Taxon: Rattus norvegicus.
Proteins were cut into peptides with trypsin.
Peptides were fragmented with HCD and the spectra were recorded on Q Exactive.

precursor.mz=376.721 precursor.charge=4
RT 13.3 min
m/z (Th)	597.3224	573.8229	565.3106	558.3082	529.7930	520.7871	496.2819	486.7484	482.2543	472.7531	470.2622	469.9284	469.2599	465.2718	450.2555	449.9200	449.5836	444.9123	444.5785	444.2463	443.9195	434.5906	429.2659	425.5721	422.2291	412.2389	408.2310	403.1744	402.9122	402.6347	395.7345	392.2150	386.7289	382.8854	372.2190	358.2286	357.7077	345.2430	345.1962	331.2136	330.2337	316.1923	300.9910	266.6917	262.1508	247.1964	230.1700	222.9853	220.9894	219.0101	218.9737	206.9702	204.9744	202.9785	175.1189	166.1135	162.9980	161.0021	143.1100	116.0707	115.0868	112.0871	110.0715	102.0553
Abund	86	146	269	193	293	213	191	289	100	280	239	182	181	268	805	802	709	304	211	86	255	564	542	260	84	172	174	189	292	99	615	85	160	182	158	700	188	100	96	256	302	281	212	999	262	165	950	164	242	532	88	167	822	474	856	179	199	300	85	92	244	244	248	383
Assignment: (tmt)-QAEREEK(tmt)R (98%)
Share of listed intensity explained: 45%
Cleavages seen: 7 of 7
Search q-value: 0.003
Residues whose order the peaks leave open: none
Identified fragments: 102.06 [Imm-E] | 112.09 [Imm-R-NH3] | 175.12 [y1] | 230.17 [cleaved tag] | 266.69 [y2²⁺] | 316.19 [y5³⁺] | 330.23 [a1] | 331.21 [y3²⁺] | 357.71 [b4²⁺] | 358.23 [b1] | 372.22 [precursor-H2O⁴⁺] | 382.89 [y7³⁺] | 386.73 [y4-H2O²⁺] | 395.73 [y4²⁺] | 412.24 [b2-NH3] | 422.23 [b5²⁺] | 429.27 [b2] | 443.92 [b7³⁺] | 465.27 [y5-NH3²⁺] | 486.75 [b6²⁺] | 529.79 [y6-NH3²⁺] | 558.31 [b3] | 565.31 [y7-NH3²⁺] | 573.82 [y7²⁺]